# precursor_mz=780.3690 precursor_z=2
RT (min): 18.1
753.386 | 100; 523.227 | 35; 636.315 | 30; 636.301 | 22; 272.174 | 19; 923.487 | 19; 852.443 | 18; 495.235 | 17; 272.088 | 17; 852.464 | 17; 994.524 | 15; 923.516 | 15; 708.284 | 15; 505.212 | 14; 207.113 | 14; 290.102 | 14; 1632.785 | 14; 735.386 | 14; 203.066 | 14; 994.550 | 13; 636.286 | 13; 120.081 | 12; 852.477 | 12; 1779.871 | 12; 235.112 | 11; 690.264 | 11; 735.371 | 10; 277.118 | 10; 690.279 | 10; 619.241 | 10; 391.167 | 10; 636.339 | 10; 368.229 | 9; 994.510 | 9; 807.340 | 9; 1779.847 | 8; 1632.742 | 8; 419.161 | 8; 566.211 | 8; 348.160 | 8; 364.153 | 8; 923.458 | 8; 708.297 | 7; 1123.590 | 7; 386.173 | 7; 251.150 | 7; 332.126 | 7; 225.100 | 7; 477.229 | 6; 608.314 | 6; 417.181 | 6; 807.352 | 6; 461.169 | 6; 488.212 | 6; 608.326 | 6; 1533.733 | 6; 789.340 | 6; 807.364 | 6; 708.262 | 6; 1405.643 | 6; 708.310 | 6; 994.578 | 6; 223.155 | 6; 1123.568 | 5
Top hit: SDSFEAAVPSNSHIV
Confidence: 99%
Modifications: none | Formula: C67H102N18O25 | Theoretical neutral mass: 1558.7264 Da | Bond coverage: 8 of 14 | Species: Homo sapiens | Measured neutral mass: 1558.723 Da | Stretches of unproven order: S1-D2, P9-S12, H13-V15
Peaks accounted for: 120.081 Imm-F, 203.066 b2, 272.088 b3-H2O, 290.102 b3, 364.153 int(SFE), 368.229 y3, 419.161 b4-H2O, 523.227 int(PSNSH), 566.211 b5, 619.241 b6-H2O, 690.279 b7-H2O, 708.284 b7, 735.371 y7-H2O, 753.386 y7, 789.340 b8-H2O, 807.352 b8, 852.464 y8, 923.487 y9, 994.524 y10, 1123.568 y11

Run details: The biological source of the sample is Homo sapiens. Sample details: run type: fraction series; strain: IHW09090; material: HLA-homozygous B lymphoblastoid cells; medium: RPMI with 15% fetal bovine serum and sodium pyruvate; extract: HLA-DQ-bound peptides (SPVL3 antibody affinity eluate); fraction: RP-HPLC fraction 20. No enzymatic digestion preceded the measurement of these peptides. The instrument in this experiment was TripleTOF 5600.